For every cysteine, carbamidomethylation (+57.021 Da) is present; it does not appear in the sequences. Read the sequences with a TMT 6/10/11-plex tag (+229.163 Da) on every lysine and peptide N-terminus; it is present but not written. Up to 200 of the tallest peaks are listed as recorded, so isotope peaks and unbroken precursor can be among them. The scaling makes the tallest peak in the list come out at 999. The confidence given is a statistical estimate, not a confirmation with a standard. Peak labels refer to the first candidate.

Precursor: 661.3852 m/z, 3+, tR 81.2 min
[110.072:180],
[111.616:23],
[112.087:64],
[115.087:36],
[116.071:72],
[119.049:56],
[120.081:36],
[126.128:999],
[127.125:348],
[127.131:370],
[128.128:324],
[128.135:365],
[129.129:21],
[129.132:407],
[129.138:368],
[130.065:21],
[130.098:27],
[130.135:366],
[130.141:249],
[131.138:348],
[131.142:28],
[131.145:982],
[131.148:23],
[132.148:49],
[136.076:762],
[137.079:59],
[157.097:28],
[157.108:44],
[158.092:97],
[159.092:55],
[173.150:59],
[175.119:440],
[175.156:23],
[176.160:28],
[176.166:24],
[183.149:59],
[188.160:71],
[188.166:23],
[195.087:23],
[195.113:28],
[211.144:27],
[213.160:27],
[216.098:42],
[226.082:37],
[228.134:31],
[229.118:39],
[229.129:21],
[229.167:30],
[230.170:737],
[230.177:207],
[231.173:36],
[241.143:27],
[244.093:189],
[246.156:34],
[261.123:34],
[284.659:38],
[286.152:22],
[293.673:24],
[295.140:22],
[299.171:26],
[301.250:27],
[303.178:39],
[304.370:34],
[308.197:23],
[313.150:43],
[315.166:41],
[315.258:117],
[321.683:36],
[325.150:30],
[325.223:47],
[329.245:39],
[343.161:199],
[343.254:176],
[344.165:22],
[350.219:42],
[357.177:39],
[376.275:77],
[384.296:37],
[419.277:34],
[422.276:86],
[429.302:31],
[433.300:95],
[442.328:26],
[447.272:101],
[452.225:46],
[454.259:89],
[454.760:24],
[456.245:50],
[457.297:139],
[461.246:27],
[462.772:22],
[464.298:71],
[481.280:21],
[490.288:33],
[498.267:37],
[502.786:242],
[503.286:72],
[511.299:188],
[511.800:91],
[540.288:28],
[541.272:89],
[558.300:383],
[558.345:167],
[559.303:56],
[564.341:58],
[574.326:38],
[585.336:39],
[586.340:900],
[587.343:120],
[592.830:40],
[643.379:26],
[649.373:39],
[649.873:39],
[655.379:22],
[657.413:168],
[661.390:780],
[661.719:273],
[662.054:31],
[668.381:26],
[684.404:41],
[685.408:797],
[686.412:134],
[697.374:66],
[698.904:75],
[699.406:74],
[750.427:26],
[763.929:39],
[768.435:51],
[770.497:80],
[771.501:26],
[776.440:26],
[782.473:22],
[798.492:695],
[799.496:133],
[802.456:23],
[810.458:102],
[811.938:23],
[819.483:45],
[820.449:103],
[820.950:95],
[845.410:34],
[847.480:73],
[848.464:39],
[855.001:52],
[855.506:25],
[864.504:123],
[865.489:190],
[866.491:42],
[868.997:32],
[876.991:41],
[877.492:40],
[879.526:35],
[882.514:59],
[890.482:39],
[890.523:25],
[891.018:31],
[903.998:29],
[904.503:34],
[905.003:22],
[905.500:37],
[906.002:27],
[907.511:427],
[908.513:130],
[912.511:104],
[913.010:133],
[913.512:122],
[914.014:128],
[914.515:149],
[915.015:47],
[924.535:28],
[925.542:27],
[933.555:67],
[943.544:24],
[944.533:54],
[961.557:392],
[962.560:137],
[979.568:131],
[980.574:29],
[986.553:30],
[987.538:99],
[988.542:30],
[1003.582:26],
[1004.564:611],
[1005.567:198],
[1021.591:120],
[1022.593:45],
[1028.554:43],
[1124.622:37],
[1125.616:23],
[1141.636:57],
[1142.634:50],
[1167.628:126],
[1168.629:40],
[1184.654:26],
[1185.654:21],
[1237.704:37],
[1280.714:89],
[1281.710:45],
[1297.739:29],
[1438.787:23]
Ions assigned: imm(R-NH3) = 112.087, reporter = 126.128, reporter = 127.125, reporter = 127.131, reporter = 128.128, reporter = 128.135, reporter = 129.129, reporter = 129.132, reporter = 129.138, reporter = 130.135, reporter = 130.141, reporter = 131.138, reporter = 131.142, reporter = 131.145, reporter = 131.148, reporter iso1 = 132.148, imm(Y) = 136.076, imm(Y) iso1 = 137.079, y1-H2O = 157.108, y1-NH3 = 158.092, y1 = 175.119, int PL-CO = 183.149, int PP = 195.113, int PL = 211.144, int VL = 213.160, int SQ = 216.098, int NE-H2O = 226.082, int EV = 229.118, y2-NH3 = 229.129, intact tag = 230.170, intact tag iso1 = 231.173, int NE = 244.093, y2 = 246.156, int YP = 261.123, int PSQ-H2O = 295.140, int PPL = 308.197, int PSQ = 313.150, a1 = 315.258, int NEV-H2O = 325.150, int NEV = 343.161, b1 = 343.254, int NEV iso1 = 344.165, a2 = 429.302, y8-NH3^2 = 454.259, y8-NH3^2 iso1 = 454.760, int NEVL = 456.245, b2 = 457.297, y4 = 461.246, y8^2 = 462.772, int PPLR = 464.298, y9-NH3^2 = 502.786, y9-NH3^2 iso1 = 503.286, y9^2 = 511.299, y9^2 iso1 = 511.800, y5-H2O = 540.288, y5-NH3 = 541.272, y5 = 558.300, a3 = 558.345, y5 iso1 = 559.303, b3 = 586.340, b3 iso1 = 587.343, y10^2 = 592.830, y11^2 = 649.373, y11^2 iso1 = 649.873, prec-H2O^3 = 655.379, a4 = 657.413, b4-NH3 = 668.381, b4 = 685.408, b4 iso1 = 686.412, y6-NH3 = 697.374, y12^2 = 698.904, y12^2 iso1 = 699.406, a5 = 770.497, a5 iso1 = 771.501, b5 = 798.492, b5 iso1 = 799.496, y7-NH3 = 810.458, y14-NH3^2 = 811.938, y14^2 = 820.449, y14^2 iso1 = 820.950, b13^2 = 868.997, y8-NH3 = 907.511, y8-NH3 iso1 = 908.513, y8 = 924.535, y8 iso1 = 925.542, a6 = 933.555, b6-H2O = 943.544, b6-NH3 = 944.533, b6 = 961.557, b6 iso1 = 962.560, y9-H2O = 1003.582, y9-NH3 = 1004.564, y9-NH3 iso1 = 1005.567, y9 = 1021.591, y9 iso1 = 1022.593, y10-NH3 = 1167.628, y10-NH3 iso1 = 1168.629, y10 = 1184.654, y10 iso1 = 1185.654, y11-NH3 = 1280.714, y11-NH3 iso1 = 1281.710, y11 = 1297.739
Call: LNEVLYPPLRPSQAR [firm]
Modifications: only the fixed ones | Precursor error: +1.3 ppm | Protein match: 1-phosphatidylinositol 4,5-bisphosphate phosphodiesterase beta-3 (PLCB3, Q01970) | Neutral mass: 1981.134 Da | Stretches of unproven order: P8-R10, S12-Q13

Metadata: The biological source of the sample is Homo sapiens. Conditions of this sample: run type: fraction series; material: cells; fraction: 7. The protease here was trypsin. Instrument: Q Exactive HF, HCD.